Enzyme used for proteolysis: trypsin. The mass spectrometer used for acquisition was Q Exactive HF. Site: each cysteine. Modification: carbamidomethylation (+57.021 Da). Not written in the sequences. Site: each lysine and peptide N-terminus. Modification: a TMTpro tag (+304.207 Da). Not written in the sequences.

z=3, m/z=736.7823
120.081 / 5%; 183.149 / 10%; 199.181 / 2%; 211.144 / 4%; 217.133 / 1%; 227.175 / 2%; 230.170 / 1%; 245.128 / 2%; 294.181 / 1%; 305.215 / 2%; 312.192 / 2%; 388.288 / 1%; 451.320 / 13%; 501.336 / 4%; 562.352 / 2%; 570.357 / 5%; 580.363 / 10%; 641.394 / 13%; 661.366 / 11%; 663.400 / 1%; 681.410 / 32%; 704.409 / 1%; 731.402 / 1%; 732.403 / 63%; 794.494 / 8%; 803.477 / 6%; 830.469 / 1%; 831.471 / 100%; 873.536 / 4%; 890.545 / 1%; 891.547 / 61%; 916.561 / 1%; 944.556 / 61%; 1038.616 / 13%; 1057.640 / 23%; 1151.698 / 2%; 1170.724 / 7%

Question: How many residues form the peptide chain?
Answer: 14 residues.

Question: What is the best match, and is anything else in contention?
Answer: PVCAVLLLFPITEK
Confidence: 99%
Other contenders: none

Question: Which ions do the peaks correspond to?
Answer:
120.08 imm(F)
183.15 internal PI-28
199.18 internal LL-28
211.14 internal PI
217.13 internal FP-28
227.18 internal LL
245.13 internal FP
294.18 internal PIT-18
305.22 cleaved tag
312.19 internal PIT
451.32 y(1)
501.34 b(2)
562.35 y(2)-18
580.36 y(2)
661.37 b(3)
663.40 y(3)-18
681.41 y(3)
704.41 a(4)
732.40 b(4)
794.49 y(4)
803.48 a(5)
831.47 b(5)
873.54 y(5)-18
891.55 y(5)
916.56 a(6)
944.56 b(6)
1038.62 y(6)
1057.64 b(7)
1151.70 y(7)
1170.72 b(8)

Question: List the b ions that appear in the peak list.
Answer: b2, b3, b4, b5, b6, b7 and b8.